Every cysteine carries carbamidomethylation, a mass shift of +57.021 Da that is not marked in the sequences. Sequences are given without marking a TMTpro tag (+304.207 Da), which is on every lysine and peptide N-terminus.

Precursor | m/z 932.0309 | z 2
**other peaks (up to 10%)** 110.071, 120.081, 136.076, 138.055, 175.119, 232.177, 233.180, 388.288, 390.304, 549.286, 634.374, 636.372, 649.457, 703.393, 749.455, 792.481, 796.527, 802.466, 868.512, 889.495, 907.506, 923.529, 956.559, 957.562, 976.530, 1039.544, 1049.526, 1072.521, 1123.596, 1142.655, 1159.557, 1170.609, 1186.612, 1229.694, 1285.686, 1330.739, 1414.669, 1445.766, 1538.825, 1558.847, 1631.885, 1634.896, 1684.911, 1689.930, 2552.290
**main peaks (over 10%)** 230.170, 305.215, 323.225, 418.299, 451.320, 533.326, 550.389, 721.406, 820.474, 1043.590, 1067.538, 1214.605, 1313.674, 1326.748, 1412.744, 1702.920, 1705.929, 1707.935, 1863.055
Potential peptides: {"LDTSVSCFVVK": "99%"}
Mass error: +0.2 ppm
Share of listed intensity explained: 66%
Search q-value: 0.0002
Protein: Similar to UV radiation resistance associated, isoform CRA_d (Uvrag, A6I6F4)
Location: 106-116
Organism: Rattus norvegicus
Precursor neutral mass: 1862.047 Da
Annotated peaks: 120.08: imm(F), 305.22: cleaved tag, 390.30: a1, 418.30: b1, 451.32: y1, 533.33: b2, 550.39: y2, 634.37: b3, 649.46: y3, 703.39: b4-H2O, 721.41: b4, 792.48: a5, 796.53: y4, 802.47: b5-H2O, 820.47: b5, 889.50: b6-H2O, 907.51: b6, 956.56: y5, 957.56: y5 iso1, 1039.54: a7, 1043.59: y6, 1049.53: b7-H2O, 1067.54: b7, 1142.66: y7, 1186.61: a8, 1214.61: b8, 1229.69: y8, 1285.69: a9, 1313.67: b9, 1330.74: y9, 1412.74: b10, 1445.77: y10, 1863.06: prec

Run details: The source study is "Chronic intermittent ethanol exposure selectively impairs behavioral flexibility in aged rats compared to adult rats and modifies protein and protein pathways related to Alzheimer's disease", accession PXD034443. Sample: Rattus norvegicus. Sample conditions: material: hippocampus; time: young adult (8 weeks old at start); tmt mix: ethanol gavage and water gavage rats; fraction: 11. Cleavage enzyme: trypsin. The mass spectrometer was Q Exactive HF.